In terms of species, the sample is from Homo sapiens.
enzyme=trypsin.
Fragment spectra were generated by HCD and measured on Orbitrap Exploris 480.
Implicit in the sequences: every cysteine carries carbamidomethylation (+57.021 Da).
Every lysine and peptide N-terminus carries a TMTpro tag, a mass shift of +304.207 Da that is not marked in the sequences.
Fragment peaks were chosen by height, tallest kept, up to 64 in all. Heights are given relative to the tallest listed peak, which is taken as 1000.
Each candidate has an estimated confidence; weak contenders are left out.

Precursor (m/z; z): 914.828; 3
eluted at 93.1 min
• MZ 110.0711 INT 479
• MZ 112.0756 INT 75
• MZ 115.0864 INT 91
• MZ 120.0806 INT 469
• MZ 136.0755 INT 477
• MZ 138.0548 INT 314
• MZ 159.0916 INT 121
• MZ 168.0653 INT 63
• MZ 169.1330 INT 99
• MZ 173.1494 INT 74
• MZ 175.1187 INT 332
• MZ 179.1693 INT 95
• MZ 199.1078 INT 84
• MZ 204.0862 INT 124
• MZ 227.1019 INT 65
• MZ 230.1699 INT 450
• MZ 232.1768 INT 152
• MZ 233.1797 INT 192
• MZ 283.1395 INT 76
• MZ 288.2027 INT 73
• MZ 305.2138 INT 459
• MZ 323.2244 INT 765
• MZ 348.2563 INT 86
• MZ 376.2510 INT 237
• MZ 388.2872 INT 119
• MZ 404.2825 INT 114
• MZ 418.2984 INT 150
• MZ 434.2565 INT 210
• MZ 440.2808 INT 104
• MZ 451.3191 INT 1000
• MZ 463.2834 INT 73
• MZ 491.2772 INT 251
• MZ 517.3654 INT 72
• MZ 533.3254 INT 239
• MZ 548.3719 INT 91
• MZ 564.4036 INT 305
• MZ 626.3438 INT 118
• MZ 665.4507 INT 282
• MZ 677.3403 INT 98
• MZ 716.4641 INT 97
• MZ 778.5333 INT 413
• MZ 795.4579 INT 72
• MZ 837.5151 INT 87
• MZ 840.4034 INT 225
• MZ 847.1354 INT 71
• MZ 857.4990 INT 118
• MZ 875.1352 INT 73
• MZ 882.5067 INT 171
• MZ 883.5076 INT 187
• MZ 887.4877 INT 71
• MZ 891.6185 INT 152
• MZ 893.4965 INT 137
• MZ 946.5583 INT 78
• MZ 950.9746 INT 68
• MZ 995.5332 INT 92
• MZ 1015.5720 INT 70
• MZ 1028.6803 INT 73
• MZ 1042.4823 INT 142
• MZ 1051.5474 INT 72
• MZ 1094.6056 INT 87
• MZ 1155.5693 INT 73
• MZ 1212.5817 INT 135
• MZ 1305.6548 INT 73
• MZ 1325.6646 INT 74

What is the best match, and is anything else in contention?
ADGEYW[Oxidation]LGLQNM[Oxidation]HLLTLK (confidence 0.90)

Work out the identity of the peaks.
451.3191 -> y1 +K | 564.4036 -> y2 +L | 665.4507 -> y3 +T | 778.5333 -> y4 +L | 891.6185 -> y5 +L | 1028.6803 -> y6 +H | 376.2510 -> b1 +A | 491.2772 -> b2 +D | 677.3403 -> b4 +GE | 840.4034 -> b5 +Y | 1042.4823 -> b6 +W[Oxidation] | 1155.5693 -> b7 +L | 1212.5817 -> b8 +G | 1325.6646 -> b9 +L | 348.2563 -> a1 | 463.2834 -> a2 | 893.4965 -> p-CH4SO+++ | 110.0711 -> Imm-H | 136.0755 -> Imm-Y | 159.0916 -> Imm-W | 305.2138 -> intact tag

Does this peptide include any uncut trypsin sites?
Missed sites: 0.

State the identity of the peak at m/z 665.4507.
At m/z 665.4507 the ion is y3, which denotes the last 3 residues (TLK), charge 1+.

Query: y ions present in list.
y1, y2, y3, y4, y5 and y6.

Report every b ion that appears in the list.
b1, b2, b4, b5, b6, b7, b8 and b9.